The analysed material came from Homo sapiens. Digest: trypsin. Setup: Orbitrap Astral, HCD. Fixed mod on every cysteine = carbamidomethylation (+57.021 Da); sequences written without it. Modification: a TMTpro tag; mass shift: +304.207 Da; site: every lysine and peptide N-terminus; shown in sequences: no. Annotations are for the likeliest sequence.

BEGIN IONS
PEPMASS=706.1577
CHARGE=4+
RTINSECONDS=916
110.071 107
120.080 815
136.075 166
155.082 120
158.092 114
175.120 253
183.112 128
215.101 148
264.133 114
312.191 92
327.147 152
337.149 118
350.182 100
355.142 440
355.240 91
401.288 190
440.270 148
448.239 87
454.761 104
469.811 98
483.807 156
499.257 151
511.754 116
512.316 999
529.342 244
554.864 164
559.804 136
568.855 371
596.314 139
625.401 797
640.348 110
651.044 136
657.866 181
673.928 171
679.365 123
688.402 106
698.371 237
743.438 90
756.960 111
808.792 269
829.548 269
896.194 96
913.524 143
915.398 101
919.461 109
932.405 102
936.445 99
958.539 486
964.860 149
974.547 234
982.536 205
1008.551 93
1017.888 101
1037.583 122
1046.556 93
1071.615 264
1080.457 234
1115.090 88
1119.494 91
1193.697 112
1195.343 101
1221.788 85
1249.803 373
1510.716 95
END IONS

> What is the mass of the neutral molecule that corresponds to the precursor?
Neutral mass = 4 × (m/z − 1.00728) = 2820.602 Da.

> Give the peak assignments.
y1 +R	175.120
y3 +LL	401.288
y4 +Q	529.342
y6 +DV	743.438
y8 +SQ	958.539
y9 +L	1071.615
b5	829.548
b6++ +H	483.807
b7++ +G	512.316
b8++ +L	568.855
b9 +I	1249.803
b9++	625.401
b10++ +P	673.928
y1-NH3	158.092
int(DV)	215.101
int(PPC)	355.142
imm. H	110.071
imm. F	120.080

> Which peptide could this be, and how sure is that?
LQLGIHGLIPPCFLSQDVQLLR (0.99)

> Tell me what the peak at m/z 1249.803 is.
m/z 1249.803 is due to b9, that is, the first 9 residues (LQLGIHGLI), charge 1+.